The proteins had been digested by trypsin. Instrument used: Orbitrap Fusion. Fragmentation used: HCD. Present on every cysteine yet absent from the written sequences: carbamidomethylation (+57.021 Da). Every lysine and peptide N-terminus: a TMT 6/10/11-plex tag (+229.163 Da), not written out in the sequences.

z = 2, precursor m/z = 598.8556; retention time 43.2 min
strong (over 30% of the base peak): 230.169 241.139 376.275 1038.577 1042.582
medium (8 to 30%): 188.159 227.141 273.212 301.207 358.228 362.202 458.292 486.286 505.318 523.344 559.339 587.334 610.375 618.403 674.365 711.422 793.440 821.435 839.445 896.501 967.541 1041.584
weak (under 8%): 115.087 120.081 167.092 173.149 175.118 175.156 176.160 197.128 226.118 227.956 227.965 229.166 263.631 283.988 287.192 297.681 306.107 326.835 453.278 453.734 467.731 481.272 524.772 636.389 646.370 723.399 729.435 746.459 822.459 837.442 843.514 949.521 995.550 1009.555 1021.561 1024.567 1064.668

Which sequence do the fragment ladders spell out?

Given a precursor m/z of 598.8556 and a charge of 2+, the neutral mass equals 1195.697 Da.

The y-ion series, read from the C-terminus, with a start of 19.018 (water plus a proton):
y1 376.275: +357.257 = K(+229.16)
y2 523.344: +147.069 = F
y3 610.375: +87.031 = S
y4 711.422: +101.047 = T
y6 896.501: +185.079 = tentatively A + N, or G + Q, order unknown
Interval from the last y ion to the full peptide (MH+): 300.20 = A with the terminal +229.16

b ions: N-terminus first, starting mass one proton (1.007):
b1 301.207: +300.200 = A with the terminal +229.16
b2 358.228: +57.021 = G
b3 486.286: +128.058 = Q
b4 587.334: +101.048 = T
b5 674.365: +87.031 = S
b6 821.435: +147.070 = F
Delta (MH+ - H2O - last b): 357.26 = K(+229.16)

Peptide: AGQTSFK | calculated mass: 1195.697 Da.

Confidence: high
Fragment assignments:
  376.275 y1
  523.344 y2
  610.375 y3
  711.422 y4
  896.501 y6
  301.207 b1
  358.228 b2
  486.286 b3
  587.334 b4
  674.365 b5
  821.435 b6
  822.459 y5-NH3
  273.212 a1
  458.292 a3
  559.339 a4
  646.370 a5
  793.440 a6
  120.081 immonium F
  230.169 intact tag